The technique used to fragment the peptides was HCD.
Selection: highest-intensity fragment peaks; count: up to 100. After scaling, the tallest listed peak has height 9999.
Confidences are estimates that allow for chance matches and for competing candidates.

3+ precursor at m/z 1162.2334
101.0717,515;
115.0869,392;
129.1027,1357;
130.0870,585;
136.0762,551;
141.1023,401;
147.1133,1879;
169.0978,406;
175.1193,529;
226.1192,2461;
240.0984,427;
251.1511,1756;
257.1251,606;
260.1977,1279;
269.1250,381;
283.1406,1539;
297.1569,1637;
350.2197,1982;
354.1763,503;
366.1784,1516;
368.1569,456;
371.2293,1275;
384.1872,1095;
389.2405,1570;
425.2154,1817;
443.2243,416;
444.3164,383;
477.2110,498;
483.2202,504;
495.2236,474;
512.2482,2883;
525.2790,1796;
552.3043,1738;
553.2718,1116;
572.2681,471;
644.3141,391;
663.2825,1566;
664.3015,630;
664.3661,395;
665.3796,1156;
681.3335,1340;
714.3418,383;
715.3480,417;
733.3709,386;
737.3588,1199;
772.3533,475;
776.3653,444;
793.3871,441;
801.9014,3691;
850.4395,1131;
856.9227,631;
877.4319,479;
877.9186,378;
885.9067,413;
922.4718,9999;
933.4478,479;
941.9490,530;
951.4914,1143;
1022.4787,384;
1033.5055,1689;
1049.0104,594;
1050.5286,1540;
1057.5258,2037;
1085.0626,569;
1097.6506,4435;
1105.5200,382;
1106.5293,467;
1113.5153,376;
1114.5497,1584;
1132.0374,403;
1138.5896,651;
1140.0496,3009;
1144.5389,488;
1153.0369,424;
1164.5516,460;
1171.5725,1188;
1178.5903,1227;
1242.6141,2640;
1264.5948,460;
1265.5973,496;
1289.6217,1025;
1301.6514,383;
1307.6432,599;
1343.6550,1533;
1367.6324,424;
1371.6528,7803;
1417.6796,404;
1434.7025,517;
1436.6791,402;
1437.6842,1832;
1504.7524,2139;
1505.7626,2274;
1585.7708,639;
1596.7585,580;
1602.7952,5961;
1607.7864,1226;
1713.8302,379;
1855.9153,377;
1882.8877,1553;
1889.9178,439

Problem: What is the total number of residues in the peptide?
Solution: Residue count: 30.

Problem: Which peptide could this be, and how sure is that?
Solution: AEPARPDITYQEPQGTQPAQQQQPC(+57.02)LYEIK
Estimated probability: 99%

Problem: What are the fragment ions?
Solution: 101.07: imm. Q, 129.10: y_1-H2O, 130.09: y_1-NH3, 136.08: imm. Y, 141.10: internal PA-CO, 147.11: y_1, 169.10: internal PA, 226.12: internal PQ, 257.13: internal QQ, 260.20: y_2, 283.14: internal PQG, 297.16: internal QPA, 354.18: internal QQP, 371.23: y_3-H2O, 384.19: internal PQGT, 389.24: y_3, 425.22: internal QPAQ, 483.22: internal QEPQ, 512.25: internal PQGTQ, 525.28: b_5, 552.30: y_4, 553.27: internal PAQQQ, 663.28: internal PC(+57.02)LYE, 665.38: y_5, 681.33: internal PAQQQQ, 737.36: b_7, 776.37: internal PC(+57.02)LYEI, 793.39: y_13-NH3²⁺, 801.90: y_13²⁺, 850.44: b_8, 856.92: y_14-H2O²⁺, 877.92: b_16²⁺, 922.47: y_7, 933.45: b_17-NH3²⁺, 941.95: b_17²⁺, 951.49: b_9, 1033.51: y_8-NH3, 1049.01: y_18-NH3²⁺, 1050.53: y_8, 1057.53: y_18²⁺, 1114.55: b_10, 1178.59: y_9, 1242.61: b_11, 1289.62: y_10-NH3, 1343.66: a_12, 1371.65: b_12, 1417.68: y_11-NH3, 1434.70: y_11, 1585.77: y_13-NH3, 1596.76: b_14, 1602.80: y_13, 1713.83: y_14-NH3, 1882.89: b_17

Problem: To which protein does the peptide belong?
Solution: Coiled-coil-helix-coiled-coil-helix domain-containing protein 2 (CHCHD2, Q9Y6H1), residues 90 to 119.

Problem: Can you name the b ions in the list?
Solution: b5, b7, b8, b9, b10, b11, b12, b14, b16 and b17.

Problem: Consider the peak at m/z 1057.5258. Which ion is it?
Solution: The peak at m/z 1057.5258 is y_18²⁺: the last 18 residues (PQGTQPAQQQQPCLYEIK), charge 2+.